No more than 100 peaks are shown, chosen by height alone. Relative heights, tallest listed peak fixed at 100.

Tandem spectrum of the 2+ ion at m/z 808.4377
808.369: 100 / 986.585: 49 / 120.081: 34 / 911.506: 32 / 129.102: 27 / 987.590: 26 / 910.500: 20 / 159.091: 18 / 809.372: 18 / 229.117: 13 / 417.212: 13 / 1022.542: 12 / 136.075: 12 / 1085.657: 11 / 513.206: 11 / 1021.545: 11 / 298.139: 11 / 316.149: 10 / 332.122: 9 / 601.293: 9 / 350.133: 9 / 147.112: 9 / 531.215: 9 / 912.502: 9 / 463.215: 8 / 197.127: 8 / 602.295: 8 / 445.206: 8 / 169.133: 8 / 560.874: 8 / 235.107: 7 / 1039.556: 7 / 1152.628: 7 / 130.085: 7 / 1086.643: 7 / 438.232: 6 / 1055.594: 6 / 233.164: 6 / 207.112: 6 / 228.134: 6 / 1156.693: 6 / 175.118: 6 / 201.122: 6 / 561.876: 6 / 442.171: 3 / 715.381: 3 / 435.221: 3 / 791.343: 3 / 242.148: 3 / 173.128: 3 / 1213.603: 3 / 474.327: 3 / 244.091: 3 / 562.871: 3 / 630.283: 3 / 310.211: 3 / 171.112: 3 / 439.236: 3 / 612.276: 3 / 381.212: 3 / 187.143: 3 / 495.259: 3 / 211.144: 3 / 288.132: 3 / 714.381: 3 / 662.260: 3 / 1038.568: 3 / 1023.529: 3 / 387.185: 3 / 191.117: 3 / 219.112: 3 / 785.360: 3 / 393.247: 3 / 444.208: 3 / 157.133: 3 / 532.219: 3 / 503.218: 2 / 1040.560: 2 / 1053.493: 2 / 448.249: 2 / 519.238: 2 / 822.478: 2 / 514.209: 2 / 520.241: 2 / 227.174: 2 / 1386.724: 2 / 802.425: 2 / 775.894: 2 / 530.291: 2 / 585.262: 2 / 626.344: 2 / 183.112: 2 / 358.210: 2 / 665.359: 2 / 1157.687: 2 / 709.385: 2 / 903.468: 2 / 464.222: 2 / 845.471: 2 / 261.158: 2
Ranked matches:
  GDWTAVPTNSILTIK - 90%
Mods: none | Molecular formula: C73H118N18O23 | Calculated monoisotopic mass: 1614.8617 Da | Mass error: -0.5 ppm | From protein: Probable glutamine amidotransferase DUG3 (DUG3, P53871) | Protein's organism: Saccharomyces cerevisiae | Precursor neutral mass: 1614.861 Da | Residues whose order the peaks leave open: G1-T4, P7-I11, L12-I14
Annotation: 147.112 -> y(1), 474.327 -> y(4), 986.585 -> y(9), 1085.657 -> y(10), 1156.693 -> y(11), 531.215 -> b(5), 630.283 -> b(6), 129.102 -> y(1)-H2O, 130.085 -> y(1)-NH3, 442.171 -> b(4)-H2O, 513.206 -> b(5)-H2O, 612.276 -> b(6)-H2O, 602.295 -> a(6), 159.091 -> immonium W, 514.209 -> b(5)-H2O M+1, 532.219 -> b(5) M+1, 987.590 -> y(9) M+1, 1157.687 -> y(11) M+1

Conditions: The sample material stems from Saccharomyces cerevisiae. Sample conditions: material: whole cell lysate, affinity pulldown eluate; medium: YPD; time: mid-exponential phase. Cleaved with trypsin. Acquired on Q Exactive.